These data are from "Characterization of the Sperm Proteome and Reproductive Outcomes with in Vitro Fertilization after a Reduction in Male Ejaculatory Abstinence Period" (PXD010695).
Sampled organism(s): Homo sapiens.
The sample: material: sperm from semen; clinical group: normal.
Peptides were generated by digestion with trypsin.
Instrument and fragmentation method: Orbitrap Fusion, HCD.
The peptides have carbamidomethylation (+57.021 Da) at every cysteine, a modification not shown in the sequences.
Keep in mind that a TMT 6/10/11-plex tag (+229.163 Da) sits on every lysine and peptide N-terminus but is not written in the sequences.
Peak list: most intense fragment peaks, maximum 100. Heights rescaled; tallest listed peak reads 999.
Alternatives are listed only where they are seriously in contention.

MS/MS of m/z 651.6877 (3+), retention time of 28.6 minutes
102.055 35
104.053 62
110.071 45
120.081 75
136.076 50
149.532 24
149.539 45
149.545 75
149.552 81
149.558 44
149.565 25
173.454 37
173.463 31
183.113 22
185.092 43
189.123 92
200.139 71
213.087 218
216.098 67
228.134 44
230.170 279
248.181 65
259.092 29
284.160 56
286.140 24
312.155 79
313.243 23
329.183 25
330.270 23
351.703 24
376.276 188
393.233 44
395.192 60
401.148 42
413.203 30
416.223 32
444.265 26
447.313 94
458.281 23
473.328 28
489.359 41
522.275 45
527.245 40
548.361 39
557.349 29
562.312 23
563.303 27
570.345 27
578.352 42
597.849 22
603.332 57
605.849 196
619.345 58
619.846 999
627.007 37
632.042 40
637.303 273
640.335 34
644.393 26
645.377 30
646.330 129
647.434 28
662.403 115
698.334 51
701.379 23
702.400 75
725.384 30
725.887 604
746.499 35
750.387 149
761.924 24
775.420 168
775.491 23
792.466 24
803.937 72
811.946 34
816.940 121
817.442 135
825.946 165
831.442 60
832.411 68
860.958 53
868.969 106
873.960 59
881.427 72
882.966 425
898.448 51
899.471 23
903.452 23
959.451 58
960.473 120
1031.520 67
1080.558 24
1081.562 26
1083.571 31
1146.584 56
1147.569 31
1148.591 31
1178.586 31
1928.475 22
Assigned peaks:
- 619.846: b6^2
- 725.887: b8^2
- 882.966: b11^2
- 230.170: tag ion
- 637.303: b3
- 213.087: int PD
- 775.420: b9^2
- 825.946: b10^2
- 750.387: b4
- 817.442: b10-H2O^2 iso1
- 816.940: b10-H2O^2
- 189.123: y2
- 312.155: int PDV
- 881.427: b5
- 200.139: int NL-CO
- 216.098: int TN
- 104.053: imm(M)
- 873.960: b11-H2O^2
- 698.334: y7-NH3
- 136.076: imm(Y)
- 522.275: b2
- 228.134: int NL
- 393.233: b1
- 185.092: int PD-CO
- 527.245: int PDVTN
- 102.055: imm(E)
- 640.335: int PDVTNL
- 413.203: int PDVT
- 570.345: int KPD
- 329.183: int TNL
- 286.140: y3-NH3
Likeliest peptide: YEDLMKPDVTNLG
Match confidence: 99%
Modified residues: only the fixed ones | Formula: C81[13C]8H143N17[15N]2O27S | Backbone bonds with an ion: 10 of 12 | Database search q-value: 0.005 | Protein: Serine/threonine-protein phosphatase with EF-hands 1 (PPEF1, O14829) | Species: Homo sapiens | Neutral mass: 1952.041 Da | Order not fixed by the main ion series: P7-D8, L12-G13